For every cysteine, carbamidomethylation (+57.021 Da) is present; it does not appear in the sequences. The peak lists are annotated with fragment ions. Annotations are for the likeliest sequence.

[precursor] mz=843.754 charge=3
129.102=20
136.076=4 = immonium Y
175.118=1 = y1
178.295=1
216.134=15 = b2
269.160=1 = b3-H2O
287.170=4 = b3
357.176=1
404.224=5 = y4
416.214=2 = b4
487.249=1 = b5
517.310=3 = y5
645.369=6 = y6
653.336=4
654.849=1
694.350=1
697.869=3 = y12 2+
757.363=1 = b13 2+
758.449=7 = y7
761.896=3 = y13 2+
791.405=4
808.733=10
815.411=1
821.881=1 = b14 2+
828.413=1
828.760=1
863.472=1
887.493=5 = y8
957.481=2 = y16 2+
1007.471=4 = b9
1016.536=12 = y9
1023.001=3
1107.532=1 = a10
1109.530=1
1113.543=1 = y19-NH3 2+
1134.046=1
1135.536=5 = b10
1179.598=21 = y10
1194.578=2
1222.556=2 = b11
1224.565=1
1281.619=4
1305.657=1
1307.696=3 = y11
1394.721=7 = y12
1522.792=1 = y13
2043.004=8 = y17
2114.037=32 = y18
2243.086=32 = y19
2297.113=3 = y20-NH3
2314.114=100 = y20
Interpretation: SKAEAES[+27.9949]LYQSKYEELQITAGR
Confidence: 0.85
Mods: formylation on S7; Formula: C109H173N29O40; Protein match: Keratin, type II cytoskeletal 1 (KRT1, P04264); Position in protein: 365-386; Species: Homo sapiens; Observed mass: 2528.240 Da

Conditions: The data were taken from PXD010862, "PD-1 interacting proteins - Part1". Species: Mus musculus. Experimental condition: material: CD4+ effector T cells; extract: Strep-Tactin affinity purification of PD-1 complexes. The proteins had been digested by trypsin. Instrument for these spectra: Orbitrap Fusion Lumos. Peaks come from MaxQuant's processed lists, in which most multiply charged fragments are given as 1+.